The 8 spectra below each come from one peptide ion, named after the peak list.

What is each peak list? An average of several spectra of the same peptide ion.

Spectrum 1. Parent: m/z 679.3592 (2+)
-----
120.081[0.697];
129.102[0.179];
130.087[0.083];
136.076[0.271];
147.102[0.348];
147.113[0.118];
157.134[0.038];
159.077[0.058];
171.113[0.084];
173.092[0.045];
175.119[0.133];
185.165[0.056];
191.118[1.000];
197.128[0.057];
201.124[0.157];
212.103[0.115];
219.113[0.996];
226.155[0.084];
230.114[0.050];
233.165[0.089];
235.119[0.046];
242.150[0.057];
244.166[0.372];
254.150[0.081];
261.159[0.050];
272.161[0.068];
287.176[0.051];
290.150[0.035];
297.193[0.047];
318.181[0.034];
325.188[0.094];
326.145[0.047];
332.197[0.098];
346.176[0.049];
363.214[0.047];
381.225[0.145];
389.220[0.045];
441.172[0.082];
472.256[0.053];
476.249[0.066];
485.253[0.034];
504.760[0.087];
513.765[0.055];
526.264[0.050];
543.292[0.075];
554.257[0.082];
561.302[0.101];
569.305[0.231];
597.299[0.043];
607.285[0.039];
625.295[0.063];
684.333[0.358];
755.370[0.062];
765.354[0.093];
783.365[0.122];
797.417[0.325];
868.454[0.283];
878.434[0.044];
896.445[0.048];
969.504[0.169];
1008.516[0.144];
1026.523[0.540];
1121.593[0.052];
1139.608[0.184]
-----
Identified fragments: 120.081 -> imm. F | 129.102 -> y1-18 | 130.087 -> y1-17 | 147.113 -> y1 | 159.077 -> internal-GT | 171.113 -> internal-LG | 173.092 -> internal-TA | 191.118 -> a2 | 212.103 -> internal-GTA-18 | 219.113 -> b2 | 226.155 -> y2-18 | 230.114 -> internal-GTA | 233.165 -> internal-FL-28 | 235.119 -> internal-HP | 244.166 -> y2 | 254.150 -> internal-LGT-18 | 261.159 -> internal-FL | 272.161 -> internal-LGT | 318.181 -> internal-FLG | 326.145 -> internal-STH | 332.197 -> b3 | 363.214 -> y3-18 | 381.225 -> y3 | 389.220 -> b4 | 441.172 -> internal-DSTH | 472.256 -> b5-18 | 476.249 -> y9-18^2 | 485.253 -> y9^2 | 504.760 -> y10-18^2 | 513.765 -> y10^2 | 543.292 -> b6-18 | 561.302 -> b6 | 569.305 -> y5 | 597.299 -> b12-18^2 | 684.333 -> y6 | 797.417 -> y7 | 868.454 -> y8 | 969.504 -> y9 | 1008.516 -> y10-18 | 1026.523 -> y10 | 1121.593 -> y11-18 | 1139.608 -> y11
Best candidate: AFLGTAIDSTHPK, 99%
Mods: none

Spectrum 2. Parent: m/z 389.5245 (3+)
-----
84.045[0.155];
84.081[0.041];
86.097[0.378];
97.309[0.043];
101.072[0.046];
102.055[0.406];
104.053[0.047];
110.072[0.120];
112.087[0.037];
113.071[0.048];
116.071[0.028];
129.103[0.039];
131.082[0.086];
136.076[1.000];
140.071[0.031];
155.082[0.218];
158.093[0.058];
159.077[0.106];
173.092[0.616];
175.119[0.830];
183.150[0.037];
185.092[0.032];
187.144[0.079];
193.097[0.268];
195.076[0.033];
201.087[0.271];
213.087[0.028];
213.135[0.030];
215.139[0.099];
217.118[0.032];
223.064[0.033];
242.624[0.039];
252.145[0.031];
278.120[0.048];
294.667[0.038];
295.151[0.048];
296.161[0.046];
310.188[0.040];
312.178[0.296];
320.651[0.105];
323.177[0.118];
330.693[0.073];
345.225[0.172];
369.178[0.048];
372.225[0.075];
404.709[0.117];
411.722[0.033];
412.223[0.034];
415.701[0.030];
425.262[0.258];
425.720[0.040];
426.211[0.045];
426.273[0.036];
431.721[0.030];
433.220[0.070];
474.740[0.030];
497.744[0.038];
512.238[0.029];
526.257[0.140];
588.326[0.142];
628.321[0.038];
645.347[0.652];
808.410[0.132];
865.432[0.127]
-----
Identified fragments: 84.045 -> imm. E-18 | 86.097 -> imm. L/I | 102.055 -> imm. E | 110.072 -> imm. H | 112.087 -> imm. R-17 | 131.082 -> internal-TG-28 | 136.076 -> imm. Y | 158.093 -> y1-17 | 159.077 -> internal-TG | 173.092 -> a2 | 175.119 -> y1 | 201.087 -> b2 | 213.135 -> y3^2 | 294.667 -> y4^2 | 295.151 -> y2-17 | 312.178 -> y2 | 323.177 -> y5^2 | 404.709 -> y6^2 | 425.262 -> y3 | 426.273 -> y3 13C | 433.220 -> y7^2 | 474.740 -> y8-18^2 | 588.326 -> y4 | 628.321 -> y5-17 | 645.347 -> y5 | 808.410 -> y6 | 865.432 -> y7
Best candidate: AETGYGYIHR, 99%
Mods: none

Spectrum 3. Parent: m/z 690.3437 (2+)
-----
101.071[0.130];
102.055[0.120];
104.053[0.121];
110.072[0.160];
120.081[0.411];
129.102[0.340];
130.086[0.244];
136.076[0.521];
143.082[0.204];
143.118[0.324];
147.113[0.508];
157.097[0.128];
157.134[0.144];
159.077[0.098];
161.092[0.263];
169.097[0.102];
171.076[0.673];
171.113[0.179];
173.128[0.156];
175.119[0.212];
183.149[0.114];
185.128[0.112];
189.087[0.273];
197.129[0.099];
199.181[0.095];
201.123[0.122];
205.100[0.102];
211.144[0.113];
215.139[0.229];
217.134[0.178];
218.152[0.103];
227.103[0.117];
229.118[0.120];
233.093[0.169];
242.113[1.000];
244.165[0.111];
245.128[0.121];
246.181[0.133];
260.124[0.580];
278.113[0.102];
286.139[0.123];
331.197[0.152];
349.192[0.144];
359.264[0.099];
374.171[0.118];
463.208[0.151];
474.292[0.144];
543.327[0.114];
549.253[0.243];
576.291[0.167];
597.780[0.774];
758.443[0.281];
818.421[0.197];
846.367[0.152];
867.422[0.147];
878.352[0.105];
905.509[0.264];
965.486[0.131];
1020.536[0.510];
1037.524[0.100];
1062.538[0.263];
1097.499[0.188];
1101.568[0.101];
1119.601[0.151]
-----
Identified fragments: 102.055 -> imm. E | 120.081 -> imm. F | 143.082 -> b2 | 175.119 -> y1 | 245.128 -> y2-17 | 374.171 -> y3-17 | 867.422 -> y7 | 1020.536 -> y9-17 | 1037.524 -> y9
Best candidate: AAAEGLFTDLESR, 90%
Mods: none

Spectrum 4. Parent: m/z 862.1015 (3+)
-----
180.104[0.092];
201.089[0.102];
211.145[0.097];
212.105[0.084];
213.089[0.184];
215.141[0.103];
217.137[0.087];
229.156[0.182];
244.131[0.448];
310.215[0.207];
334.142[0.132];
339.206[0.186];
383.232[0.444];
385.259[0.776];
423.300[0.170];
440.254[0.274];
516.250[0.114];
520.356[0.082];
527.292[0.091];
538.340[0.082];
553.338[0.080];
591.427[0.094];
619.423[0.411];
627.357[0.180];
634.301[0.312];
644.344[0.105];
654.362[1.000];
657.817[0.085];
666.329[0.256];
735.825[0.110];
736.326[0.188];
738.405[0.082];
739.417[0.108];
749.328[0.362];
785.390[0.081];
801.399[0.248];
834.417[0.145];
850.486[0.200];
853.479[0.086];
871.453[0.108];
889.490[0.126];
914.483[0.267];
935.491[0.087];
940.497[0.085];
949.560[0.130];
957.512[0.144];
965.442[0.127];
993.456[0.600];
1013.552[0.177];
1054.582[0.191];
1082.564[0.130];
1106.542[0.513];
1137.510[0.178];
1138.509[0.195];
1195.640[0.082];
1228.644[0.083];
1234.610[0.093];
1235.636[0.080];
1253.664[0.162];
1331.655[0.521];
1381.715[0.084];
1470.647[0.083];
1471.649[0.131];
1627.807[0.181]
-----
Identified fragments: 201.089 -> b2 | 339.206 -> internal-PQL | 516.250 -> internal-PDFGV | 634.301 -> y5 | 644.344 -> internal-PDFGVK | 657.817 -> y11-17^2 | 666.329 -> y11^2 | 749.328 -> y6 | 957.512 -> b9 | 993.456 -> y8 | 1106.542 -> y9 | 1234.610 -> y10 | 1253.664 -> b12 | 1331.655 -> y11 | 1627.807 -> y14
Best candidate: AEPDFGVKIPAQPQLMLDMEQAR, 90%
Mods: none

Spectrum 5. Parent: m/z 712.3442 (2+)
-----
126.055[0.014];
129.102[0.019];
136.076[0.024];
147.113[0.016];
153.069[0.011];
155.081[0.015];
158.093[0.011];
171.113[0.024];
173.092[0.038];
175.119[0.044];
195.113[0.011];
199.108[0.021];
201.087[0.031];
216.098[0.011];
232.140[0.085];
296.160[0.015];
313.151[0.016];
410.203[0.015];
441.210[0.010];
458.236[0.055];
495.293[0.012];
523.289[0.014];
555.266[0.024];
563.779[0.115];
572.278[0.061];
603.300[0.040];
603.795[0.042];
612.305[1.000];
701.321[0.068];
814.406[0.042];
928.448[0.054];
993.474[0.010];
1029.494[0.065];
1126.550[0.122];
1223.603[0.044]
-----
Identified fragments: 158.093 -> y1-17 | 171.113 -> internal-PT-28 | 173.092 -> a2 | 175.119 -> y1 | 195.113 -> internal-PP | 199.108 -> internal-PT | 201.087 -> b2 | 216.098 -> internal-TN | 232.140 -> y2 | 296.160 -> internal-PPT | 313.151 -> internal-PTN | 410.203 -> internal-PPTN | 441.210 -> y4-17 | 458.236 -> y4 | 523.289 -> internal-PPTNL | 563.779 -> y10^2 | 572.278 -> y5 | 603.300 -> y11-18^2 | 603.795 -> y11-17^2 | 612.305 -> y11^2 | 701.321 -> y6 | 814.406 -> y7 | 928.448 -> y8 | 1029.494 -> y9 | 1126.550 -> y10 | 1223.603 -> y11
Best candidate: AEPPTNLENPEGR, 99%
Mods: none

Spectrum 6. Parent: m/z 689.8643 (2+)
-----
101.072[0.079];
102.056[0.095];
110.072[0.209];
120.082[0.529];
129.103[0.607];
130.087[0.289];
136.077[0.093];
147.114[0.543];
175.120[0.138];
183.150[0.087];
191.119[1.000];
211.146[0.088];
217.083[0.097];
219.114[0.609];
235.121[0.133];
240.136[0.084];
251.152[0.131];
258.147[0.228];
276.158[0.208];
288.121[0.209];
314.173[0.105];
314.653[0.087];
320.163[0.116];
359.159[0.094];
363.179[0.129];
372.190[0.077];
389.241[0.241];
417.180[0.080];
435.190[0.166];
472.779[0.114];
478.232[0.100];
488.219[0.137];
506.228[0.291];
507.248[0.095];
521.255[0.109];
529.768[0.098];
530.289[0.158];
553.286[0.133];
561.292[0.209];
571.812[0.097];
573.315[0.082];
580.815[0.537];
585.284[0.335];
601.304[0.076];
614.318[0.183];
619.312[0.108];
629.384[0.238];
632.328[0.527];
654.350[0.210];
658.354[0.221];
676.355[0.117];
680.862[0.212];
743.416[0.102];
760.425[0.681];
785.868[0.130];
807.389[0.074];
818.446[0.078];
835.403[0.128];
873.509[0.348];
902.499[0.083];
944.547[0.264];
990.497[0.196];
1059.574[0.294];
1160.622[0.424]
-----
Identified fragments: 102.056 -> imm. E | 120.082 -> imm. F | 129.103 -> y1-18 | 130.087 -> y1-17 | 147.114 -> y1 | 191.119 -> a2 | 217.083 -> internal-TD | 219.114 -> b2 | 258.147 -> y2-18 | 276.158 -> y2 | 288.121 -> internal-TDA | 320.163 -> b3 | 372.190 -> internal-KAGD | 389.241 -> y3 | 417.180 -> b4-18 | 435.190 -> b4 | 472.779 -> y9^2 | 478.232 -> a5 | 488.219 -> b5-18 | 506.228 -> b5 | 530.289 -> y10^2 | 561.292 -> y5 | 571.812 -> y11-18^2 | 580.815 -> y11^2 | 601.304 -> b6-18 | 614.318 -> y6-18 | 619.312 -> b6 | 632.328 -> y6 | 654.350 -> y12^2 | 680.862 -> precursor-18^2 | 760.425 -> y7 | 818.446 -> b8 | 873.509 -> y8 | 944.547 -> y9 | 990.497 -> b10 | 1059.574 -> y10 | 1160.622 -> y11
Best candidate: AFTDAIKAGDIEK, 99%
Mods: none

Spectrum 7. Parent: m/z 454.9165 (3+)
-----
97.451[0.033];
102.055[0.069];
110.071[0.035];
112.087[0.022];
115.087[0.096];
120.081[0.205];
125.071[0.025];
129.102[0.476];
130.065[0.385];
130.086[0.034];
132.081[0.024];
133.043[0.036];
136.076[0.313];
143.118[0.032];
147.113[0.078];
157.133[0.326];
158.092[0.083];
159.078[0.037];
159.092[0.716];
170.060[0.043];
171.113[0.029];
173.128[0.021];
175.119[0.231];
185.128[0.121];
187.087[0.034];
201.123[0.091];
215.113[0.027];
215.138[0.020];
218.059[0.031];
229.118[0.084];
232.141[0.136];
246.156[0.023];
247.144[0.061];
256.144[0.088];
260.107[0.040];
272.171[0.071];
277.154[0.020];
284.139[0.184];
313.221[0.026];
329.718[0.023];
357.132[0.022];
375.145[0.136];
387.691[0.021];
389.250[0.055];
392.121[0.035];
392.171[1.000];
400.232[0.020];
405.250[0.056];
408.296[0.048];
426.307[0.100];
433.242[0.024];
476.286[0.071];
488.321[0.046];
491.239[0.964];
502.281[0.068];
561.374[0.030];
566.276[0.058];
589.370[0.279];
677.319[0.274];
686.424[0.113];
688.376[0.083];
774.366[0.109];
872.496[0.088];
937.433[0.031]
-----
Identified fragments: 112.087 -> imm. R-17 | 133.043 -> imm. C(cam) | 136.076 -> imm. Y | 157.133 -> a2 | 158.092 -> y1-17 | 159.092 -> imm. W | 175.119 -> y1 | 185.128 -> b2 | 215.113 -> y2-17 | 218.059 -> internal-C(+57.02)G | 232.141 -> y2 | 256.144 -> internal-PW-28 | 260.107 -> internal-VC(+57.02) | 277.154 -> internal-IY | 284.139 -> internal-PW | 313.221 -> b3 | 375.145 -> y3-17 | 387.691 -> y6^2 | 392.171 -> y3 | 405.250 -> internal-KIY | 408.296 -> b4-18 | 426.307 -> b4 | 491.239 -> y4 | 561.374 -> a5 | 589.370 -> b5 | 677.319 -> y5 | 686.424 -> b6 | 774.366 -> y6 | 872.496 -> b7 | 937.433 -> y7
Best candidate: ALKIYPWVC(+57.02)GR, 99%
Mods: carbamidomethylation on C9

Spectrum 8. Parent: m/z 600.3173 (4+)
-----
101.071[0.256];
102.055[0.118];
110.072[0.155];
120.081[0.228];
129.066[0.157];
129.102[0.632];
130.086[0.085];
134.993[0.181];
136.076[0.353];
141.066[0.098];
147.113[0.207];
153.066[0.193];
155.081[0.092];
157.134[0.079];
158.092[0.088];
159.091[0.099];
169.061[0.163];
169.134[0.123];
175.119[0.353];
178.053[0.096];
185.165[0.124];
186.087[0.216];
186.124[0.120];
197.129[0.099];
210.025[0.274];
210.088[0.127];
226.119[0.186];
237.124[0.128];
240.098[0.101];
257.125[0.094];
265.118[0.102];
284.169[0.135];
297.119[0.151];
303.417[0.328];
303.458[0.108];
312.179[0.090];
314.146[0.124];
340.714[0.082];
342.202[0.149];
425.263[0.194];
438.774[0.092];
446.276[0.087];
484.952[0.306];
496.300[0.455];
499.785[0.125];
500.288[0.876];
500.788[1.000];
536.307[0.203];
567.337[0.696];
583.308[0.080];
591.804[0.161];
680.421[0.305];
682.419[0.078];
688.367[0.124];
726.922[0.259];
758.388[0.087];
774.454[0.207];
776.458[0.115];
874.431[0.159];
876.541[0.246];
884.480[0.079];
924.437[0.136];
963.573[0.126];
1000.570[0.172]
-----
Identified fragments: 101.071 -> imm. Q | 102.055 -> imm. E | 110.072 -> imm. H | 136.076 -> imm. Y | 158.092 -> a2 | 169.061 -> b2-17 | 175.119 -> y1 | 186.087 -> b2 | 284.169 -> y5^2 | 297.119 -> b3-17 | 312.179 -> y2 | 314.146 -> b3 | 340.714 -> y6^2 | 425.263 -> y3 | 438.774 -> y8^2 | 496.300 -> y4 | 567.337 -> y5 | 680.421 -> y6 | 876.541 -> y8 | 963.573 -> y9
Best candidate: ANQQYTENSTGKISPVIAAIHR, 90%
Mods: none

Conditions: Species: Escherichia coli. The spectra were recorded with HCD fragmentation.